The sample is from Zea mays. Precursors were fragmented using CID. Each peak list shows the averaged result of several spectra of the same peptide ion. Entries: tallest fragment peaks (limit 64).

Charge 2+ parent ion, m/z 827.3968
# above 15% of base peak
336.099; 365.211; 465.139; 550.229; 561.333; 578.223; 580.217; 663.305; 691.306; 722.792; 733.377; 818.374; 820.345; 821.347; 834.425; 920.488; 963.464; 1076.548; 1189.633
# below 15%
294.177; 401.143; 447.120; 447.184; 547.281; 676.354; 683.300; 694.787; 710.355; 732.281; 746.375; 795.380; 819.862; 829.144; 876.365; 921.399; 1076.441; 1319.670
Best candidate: M[Oxidation]GMEIIETGDPVAFK
Est. probability: 60%
Also possible: MGM[Oxidation]EIIETGDPVAFK, probability 35%
These differ only in where the modification sits.
Peaks accounted for, assuming the first:
y2: 294.18
b3: 336.10
y3: 365.21
b4-CH4SO: 401.14
b4: 465.14
a5: 550.23
y5: 561.33
b5: 578.22
a6: 663.31
y6: 676.35
b6: 691.31
y7: 733.38
parent-CH4SO^2: 795.38
parent-H2O^2: 818.37
b7: 820.35
b7+i: 821.35
y8: 834.43
b8: 921.40
y9: 963.46
y10: 1076.55
y11: 1189.63